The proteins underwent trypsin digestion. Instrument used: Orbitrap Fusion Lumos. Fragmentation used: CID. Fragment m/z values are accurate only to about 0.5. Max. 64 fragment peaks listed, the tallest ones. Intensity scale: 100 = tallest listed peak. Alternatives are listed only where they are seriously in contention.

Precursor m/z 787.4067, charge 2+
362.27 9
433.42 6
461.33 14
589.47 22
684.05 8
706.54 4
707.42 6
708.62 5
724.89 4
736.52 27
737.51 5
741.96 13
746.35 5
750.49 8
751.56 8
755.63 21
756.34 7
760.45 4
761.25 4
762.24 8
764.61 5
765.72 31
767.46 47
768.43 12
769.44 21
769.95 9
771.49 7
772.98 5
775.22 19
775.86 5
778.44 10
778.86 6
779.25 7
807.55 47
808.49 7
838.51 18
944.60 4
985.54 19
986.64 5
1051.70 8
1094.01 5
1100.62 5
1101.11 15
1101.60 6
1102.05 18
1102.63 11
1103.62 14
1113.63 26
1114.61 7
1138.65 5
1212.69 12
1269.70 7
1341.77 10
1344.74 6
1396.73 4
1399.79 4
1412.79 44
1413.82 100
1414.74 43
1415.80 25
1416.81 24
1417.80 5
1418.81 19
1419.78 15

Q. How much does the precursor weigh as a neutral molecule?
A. The neutral mass is 1572.799 Da, from (m/z − 1.00728) × 2.

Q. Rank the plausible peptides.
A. [TMTpro]-GVQFAPFSTC[Carbamidomethyl]R (confident)

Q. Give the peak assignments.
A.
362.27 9 b1
433.42 6 a2
461.33 14 b2
589.47 22 b3
684.05 8 n/a
706.54 4 n/a
707.42 6 n/a
708.62 5 n/a
724.89 4 n/a
736.52 27 b4
737.51 5 b4 13C
741.96 13 n/a
746.35 5 n/a
750.49 8 y6-17
751.56 8 n/a
755.63 21 n/a
756.34 7 n/a
760.45 4 n/a
761.25 4 n/a
762.24 8 n/a
764.61 5 n/a
765.72 31 n/a
767.46 47 y6
768.43 12 y6 13C
769.44 21 n/a
769.95 9 n/a
771.49 7 n/a
772.98 5 n/a
775.22 19 n/a
775.86 5 n/a
778.44 10 p-18^2
778.86 6 n/a
779.25 7 n/a
807.55 47 b5
808.49 7 b5 13C
838.51 18 y7
944.60 4 n/a
985.54 19 y8
986.64 5 y8 13C
1051.70 8 b7
1094.01 5 n/a
1100.62 5 n/a
1101.11 15 n/a
1101.60 6 n/a
1102.05 18 n/a
1102.63 11 n/a
1103.62 14 n/a
1113.63 26 y9
1114.61 7 y9 13C
1138.65 5 b8
1212.69 12 y10
1269.70 7 n/a
1341.77 10 n/a
1344.74 6 n/a
1396.73 4 n/a
1399.79 4 b10
1412.79 44 n/a
1413.82 100 n/a
1414.74 43 n/a
1415.80 25 n/a
1416.81 24 n/a
1417.80 5 n/a
1418.81 19 n/a
1419.78 15 n/a

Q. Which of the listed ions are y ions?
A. y6, y7, y8, y9 and y10.

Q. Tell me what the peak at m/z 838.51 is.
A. Peak m/z 838.51 -> y7: the last 7 residues (APFSTCR), charge 1+.